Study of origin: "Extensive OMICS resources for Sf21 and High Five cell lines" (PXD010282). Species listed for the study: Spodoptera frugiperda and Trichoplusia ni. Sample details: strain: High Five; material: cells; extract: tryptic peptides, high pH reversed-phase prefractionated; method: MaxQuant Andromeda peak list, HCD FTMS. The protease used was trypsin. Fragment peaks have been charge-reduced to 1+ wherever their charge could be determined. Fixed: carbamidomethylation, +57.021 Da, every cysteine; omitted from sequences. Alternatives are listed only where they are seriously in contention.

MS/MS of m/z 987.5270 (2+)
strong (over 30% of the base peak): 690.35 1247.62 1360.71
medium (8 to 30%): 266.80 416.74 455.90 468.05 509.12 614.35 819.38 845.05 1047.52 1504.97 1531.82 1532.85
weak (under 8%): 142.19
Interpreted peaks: 690.35 y6+, 819.38 y7+, 1047.52 y9+, 1247.62 y11+, 1360.71 y12+, 614.35 b7+
Potential peptides:
#1 ITSAAGIISLLDEPMSEVK (very likely, 90%)
Calculated mass: 1973.0391 Da | Mass error: +0.2 ppm | Matched intensity: 72% | Backbone bonds with an ion: 5 of 18 | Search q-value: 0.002 | Protein match: 26S proteasome non-ATPase regulatory subunit 1 (LOC118267453, A0A2H1W0Q6) | Taxon: Spodoptera frugiperda | Measured neutral mass: 1973.039 Da | Peptide ends: one end was not made by the enzyme | Residues whose order the peaks leave open: I1-I7, S9-L10, L11-D12, P14-K19